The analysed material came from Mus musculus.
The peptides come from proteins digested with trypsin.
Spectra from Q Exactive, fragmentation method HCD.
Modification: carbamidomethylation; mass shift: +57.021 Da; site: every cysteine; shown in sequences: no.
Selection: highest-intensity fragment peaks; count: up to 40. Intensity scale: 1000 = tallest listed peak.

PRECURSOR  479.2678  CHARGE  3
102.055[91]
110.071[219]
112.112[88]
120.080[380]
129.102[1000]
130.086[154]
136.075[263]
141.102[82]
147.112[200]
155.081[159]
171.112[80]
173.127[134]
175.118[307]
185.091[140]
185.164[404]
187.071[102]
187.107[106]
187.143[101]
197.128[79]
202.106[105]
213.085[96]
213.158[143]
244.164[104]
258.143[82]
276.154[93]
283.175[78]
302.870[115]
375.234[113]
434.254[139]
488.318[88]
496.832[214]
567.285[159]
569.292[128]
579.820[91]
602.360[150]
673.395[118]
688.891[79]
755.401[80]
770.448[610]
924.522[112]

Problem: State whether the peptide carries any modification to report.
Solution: No, none.

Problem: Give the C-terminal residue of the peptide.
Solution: Arginine [R].

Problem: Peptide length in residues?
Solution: Length: 14 residues.

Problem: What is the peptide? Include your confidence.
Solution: {"VLDSPGPPANITVR": "99%"}

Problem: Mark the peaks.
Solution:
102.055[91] ?
110.071[219] ?
112.112[88] ?
120.080[380] ?
129.102[1000] ?
130.086[154] ?
136.075[263] ?
141.102[82] ?
147.112[200] ?
155.081[159] ?
171.112[80] ?
173.127[134] ?
175.118[307] y1
185.091[140] ?
185.164[404] a2
187.071[102] ?
187.107[106] ?
187.143[101] ?
197.128[79] ?
202.106[105] ?
213.085[96] ?
213.158[143] b2
244.164[104] ?
258.143[82] ?
276.154[93] ?
283.175[78] ?
302.870[115] ?
375.234[113] y3
434.254[139] y8^2+
488.318[88] y4
496.832[214] ?
567.285[159] ?
569.292[128] b6
579.820[91] ?
602.360[150] y5
673.395[118] y6
688.891[79] ?
755.401[80] ?
770.448[610] y7
924.522[112] y9

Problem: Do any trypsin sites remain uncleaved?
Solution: No.